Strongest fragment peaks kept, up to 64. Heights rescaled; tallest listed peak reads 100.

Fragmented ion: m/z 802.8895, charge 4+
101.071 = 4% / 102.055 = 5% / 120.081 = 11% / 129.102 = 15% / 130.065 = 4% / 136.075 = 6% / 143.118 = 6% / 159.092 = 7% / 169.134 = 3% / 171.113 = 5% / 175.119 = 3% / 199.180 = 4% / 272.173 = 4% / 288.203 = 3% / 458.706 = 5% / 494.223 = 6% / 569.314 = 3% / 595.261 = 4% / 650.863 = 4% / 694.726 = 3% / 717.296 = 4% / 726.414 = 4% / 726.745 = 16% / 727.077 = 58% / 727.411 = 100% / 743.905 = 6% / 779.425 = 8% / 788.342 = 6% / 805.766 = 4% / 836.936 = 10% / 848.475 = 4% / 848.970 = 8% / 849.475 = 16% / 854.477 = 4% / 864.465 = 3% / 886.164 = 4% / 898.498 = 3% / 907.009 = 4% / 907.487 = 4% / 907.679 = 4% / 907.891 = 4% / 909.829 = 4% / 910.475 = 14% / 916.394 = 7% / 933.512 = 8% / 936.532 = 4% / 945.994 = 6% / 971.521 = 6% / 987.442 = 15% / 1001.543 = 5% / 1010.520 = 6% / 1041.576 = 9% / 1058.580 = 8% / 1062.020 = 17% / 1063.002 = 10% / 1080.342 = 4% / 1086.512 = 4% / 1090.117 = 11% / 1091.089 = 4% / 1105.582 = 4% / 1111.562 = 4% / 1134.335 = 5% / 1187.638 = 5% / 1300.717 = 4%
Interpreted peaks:
y1 +R	175.119
y9	1058.580
y10 +E	1187.638
y11 +L	1300.717
y11²⁺	650.863
y12²⁺ +W	743.905
y13²⁺ +A	779.425
y14²⁺ +D	836.936
y15²⁺ +F	910.475
y16²⁺ +A	945.994
y17²⁺ +E	1010.520
y18²⁺ +C	1062.020
y19²⁺ +V	1111.562
b6	717.296
b7 +A	788.342
b8 +Q	916.394
b8²⁺	458.706
b9 +A	987.442
b9²⁺	494.223
b10 +V	1086.512
b11²⁺ +C	595.261
y9-NH3	1041.576
immonium Q	101.071
immonium E	102.055
immonium F	120.081
immonium W	159.092
Interpretation: KTNDEEAQAVCEAFDAWLENTKEIVQAR [99%]
Modifications: none | Calculated mass: 3207.5143 Da | Backbone bonds with an ion: 15 of 27 | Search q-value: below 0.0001 | Protein match: Redoxin domain protein (Amuc_2173, B2UPV2) | Location: 203-230 | Organism: Akkermansia muciniphila

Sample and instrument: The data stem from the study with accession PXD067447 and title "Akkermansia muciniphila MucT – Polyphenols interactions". Sampled organism(s): Akkermansia muciniphila ATCC BAA-835. Experimental condition: strain: MucT (ATCC BAA-835); material: cells; medium: basal medium; treatment: vehicle control; time: 21 h. The sample was digested using trypsin. Instrument: Orbitrap Exploris 480 (fragmentation by HCD).